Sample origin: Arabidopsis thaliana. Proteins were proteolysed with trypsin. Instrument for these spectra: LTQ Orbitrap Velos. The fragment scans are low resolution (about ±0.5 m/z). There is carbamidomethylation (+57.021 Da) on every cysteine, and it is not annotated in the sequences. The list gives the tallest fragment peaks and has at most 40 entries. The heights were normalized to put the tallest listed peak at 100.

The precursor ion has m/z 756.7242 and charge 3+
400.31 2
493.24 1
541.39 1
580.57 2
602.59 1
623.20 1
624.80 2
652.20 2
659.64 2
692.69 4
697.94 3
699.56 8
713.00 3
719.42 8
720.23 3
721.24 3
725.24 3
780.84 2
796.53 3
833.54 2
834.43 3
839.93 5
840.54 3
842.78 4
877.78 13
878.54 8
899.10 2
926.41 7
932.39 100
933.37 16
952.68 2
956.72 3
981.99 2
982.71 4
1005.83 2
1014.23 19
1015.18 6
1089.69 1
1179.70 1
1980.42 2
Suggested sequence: LKDDIYEVIFQM[+15.9949]VEEKPR, 90%
Calculated monoisotopic mass: 2267.1508 Da; Precursor mass error: +0.0 ppm; Share of listed intensity explained: 21%; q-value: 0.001; Measured neutral mass: 2267.151 Da; Order not fixed by the main ion series: Y6-E7, V8-I9, F10-E15, K16-R18
Interpreted peaks: y3 400.31 | y17 3+ 719.42 | y13-H2O 2+ 833.54 | y13 2+ 842.78 | b7 877.78 | y14 2+ 899.10 | y15 2+ 956.72 | y16 2+ 1014.23 | b9 1089.69 | y9 1179.70